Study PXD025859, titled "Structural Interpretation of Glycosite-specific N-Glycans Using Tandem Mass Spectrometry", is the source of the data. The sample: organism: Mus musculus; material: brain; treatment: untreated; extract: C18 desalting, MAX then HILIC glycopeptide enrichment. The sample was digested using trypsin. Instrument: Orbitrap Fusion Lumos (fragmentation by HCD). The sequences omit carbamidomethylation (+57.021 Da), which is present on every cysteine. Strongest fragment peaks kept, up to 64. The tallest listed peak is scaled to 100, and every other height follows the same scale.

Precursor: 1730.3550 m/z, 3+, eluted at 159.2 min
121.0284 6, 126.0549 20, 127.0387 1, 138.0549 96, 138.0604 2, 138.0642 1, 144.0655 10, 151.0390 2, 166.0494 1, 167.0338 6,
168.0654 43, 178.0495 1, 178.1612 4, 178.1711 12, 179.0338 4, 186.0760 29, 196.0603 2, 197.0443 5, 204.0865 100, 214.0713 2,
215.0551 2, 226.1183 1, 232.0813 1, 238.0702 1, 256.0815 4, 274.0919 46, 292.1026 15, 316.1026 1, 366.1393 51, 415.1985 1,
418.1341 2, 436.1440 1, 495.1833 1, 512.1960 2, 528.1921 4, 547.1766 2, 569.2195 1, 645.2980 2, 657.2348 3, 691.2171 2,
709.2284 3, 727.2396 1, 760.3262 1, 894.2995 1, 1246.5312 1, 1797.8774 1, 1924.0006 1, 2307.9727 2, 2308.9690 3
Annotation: -
Rank 1: unidentified
Neutral mass: 5188.043 Da